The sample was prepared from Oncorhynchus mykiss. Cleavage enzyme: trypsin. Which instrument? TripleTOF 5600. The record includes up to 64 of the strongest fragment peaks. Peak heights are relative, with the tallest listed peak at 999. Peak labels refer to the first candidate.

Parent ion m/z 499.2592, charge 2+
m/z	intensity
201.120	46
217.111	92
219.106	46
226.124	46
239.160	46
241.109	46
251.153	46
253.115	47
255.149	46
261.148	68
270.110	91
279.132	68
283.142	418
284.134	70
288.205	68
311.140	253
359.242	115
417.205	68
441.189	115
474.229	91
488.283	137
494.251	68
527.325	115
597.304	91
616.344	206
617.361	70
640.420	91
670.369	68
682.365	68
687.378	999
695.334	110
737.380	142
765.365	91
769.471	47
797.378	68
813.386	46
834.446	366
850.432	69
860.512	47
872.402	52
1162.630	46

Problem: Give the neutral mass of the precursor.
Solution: Mass (neutral) 996.504 Da, computed as (m/z − 1.00728) × 2.

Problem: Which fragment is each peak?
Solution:
  283.14 a2
  288.21 y2
  311.14 b2
  359.24 y3
  488.28 y4
  616.34 y5
  687.38 y6
  834.45 y7

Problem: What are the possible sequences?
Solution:
1. YFAQEAIR: very high

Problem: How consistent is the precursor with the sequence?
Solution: Error +1.0 ppm vs. calculated m/z 499.2587.

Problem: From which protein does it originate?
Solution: Protein phosphatase 2 scaffold subunit Abeta (PPP2R1B, A0A8C7T8C6), residues 584 to 591.